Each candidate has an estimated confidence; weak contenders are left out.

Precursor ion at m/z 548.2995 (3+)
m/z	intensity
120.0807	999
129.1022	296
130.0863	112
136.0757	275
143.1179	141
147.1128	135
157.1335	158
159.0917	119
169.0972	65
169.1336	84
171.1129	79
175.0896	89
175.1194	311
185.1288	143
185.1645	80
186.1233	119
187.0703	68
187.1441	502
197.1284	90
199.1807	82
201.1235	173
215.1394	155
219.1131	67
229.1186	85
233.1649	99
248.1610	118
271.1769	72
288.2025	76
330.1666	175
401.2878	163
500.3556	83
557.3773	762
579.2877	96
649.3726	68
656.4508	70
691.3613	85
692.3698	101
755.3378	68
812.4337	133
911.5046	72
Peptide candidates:
  NVIHDIFLNTLDTK | 90%
Mods: none | Chemical formula: C74H119N19O23 | Backbone bonds with an ion: 5 of 13 | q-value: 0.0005
Assigned peaks: 120.0807 Imm-F, 129.1022 y1-18, 130.0863 y1-17, 147.1128 y1, 186.1233 a2, 248.1610 y2, 330.1666 int(TLD), 579.2877 b5, 691.3613 y6, 692.3698 b6

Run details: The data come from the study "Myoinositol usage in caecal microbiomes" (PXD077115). Biological source: Gallus gallus. Conditions of this sample: material: enrichment culture cell pellet from caecal digesta; treatment: 13C-labelled myo-inositol, 1 mM; dose: 1 mM; time: 8 hour incubation; medium: anaerobic minimal medium, 39 °C. Digested with trypsin. Tandem mass spectra were obtained on Q Exactive HF by means of HCD fragmentation.